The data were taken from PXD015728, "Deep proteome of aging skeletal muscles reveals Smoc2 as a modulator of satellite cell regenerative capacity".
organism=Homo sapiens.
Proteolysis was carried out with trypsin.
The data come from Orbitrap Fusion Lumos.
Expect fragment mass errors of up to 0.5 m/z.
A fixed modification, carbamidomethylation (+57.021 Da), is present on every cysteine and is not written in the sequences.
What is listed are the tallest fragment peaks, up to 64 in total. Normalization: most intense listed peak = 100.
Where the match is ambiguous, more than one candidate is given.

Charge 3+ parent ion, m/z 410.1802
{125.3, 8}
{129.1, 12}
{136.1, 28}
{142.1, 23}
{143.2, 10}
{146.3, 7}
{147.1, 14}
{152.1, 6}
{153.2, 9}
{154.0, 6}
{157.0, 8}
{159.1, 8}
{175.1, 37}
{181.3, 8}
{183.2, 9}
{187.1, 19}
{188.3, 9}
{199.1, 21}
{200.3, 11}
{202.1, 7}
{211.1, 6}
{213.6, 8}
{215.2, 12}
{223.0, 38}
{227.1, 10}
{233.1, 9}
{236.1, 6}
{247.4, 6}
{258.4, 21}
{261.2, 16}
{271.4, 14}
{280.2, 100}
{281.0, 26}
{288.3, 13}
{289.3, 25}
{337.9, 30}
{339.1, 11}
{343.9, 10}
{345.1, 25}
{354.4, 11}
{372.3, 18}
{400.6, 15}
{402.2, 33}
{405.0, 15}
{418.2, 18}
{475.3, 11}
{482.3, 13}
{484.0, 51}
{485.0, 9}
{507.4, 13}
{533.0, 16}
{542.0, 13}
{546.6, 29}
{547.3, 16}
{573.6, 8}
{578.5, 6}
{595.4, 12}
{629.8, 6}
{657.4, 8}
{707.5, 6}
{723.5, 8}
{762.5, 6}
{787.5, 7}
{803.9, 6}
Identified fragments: 175.1 y1; 337.9 y2; 215.2 b2; 280.2 b5^2+; 187.1 a2; 136.1 Imm-Y
Plausible peptides: {"VDTQDQGM(+15.99)YR": "95%"}
Modifications: oxidation on M8 | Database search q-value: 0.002 | From protein: Brefeldin A-inhibited guanine nucleotide-exchange protein 1 (ARFGEF1, Q9Y6D6) | Protein's organism: Homo sapiens | Neutral mass: 1227.519 Da